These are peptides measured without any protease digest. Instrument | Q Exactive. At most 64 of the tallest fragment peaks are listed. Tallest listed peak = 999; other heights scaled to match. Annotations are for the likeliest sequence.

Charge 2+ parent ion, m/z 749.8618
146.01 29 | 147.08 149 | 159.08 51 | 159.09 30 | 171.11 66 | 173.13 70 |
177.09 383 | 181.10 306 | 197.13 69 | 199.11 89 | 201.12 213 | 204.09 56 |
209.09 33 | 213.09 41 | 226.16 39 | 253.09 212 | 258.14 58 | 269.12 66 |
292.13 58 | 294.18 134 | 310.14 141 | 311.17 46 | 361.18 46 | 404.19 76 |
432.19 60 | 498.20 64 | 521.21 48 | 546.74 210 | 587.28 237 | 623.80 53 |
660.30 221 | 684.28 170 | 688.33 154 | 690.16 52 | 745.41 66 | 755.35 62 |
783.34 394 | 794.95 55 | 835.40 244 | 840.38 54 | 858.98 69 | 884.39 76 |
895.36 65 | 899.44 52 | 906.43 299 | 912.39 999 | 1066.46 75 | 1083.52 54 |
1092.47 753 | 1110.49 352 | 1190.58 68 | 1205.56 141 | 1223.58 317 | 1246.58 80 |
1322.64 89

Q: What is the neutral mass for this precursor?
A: It comes to 1497.709 Da, via (m/z − 1.00728) × 2.

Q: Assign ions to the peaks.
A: y2 177.09, b2 253.09, b5 521.21, b6 684.28, b7 783.34, b8 912.39, b10 1110.49, b11 1223.58, b12 1322.64, y2-H2O 159.08, y3-H2O 258.14, b8-NH3 895.36, b10-H2O 1092.47, b10-H2O(2+) 546.74, b11-H2O 1205.56, a7 755.35, a8 884.39, internal PT-CO 171.11, internal VT-CO 173.13, internal PT-H2O 181.10, internal PT 199.11, internal VT 201.12, internal PGN 269.12, internal PGNY 432.19, internal PGNYVE 660.30

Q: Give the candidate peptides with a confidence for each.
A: DHPGNYVEPTIVTG, 0.99

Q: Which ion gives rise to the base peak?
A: The peak at m/z 912.39 is b8: the first 8 residues (DHPGNYVE), charge 1+.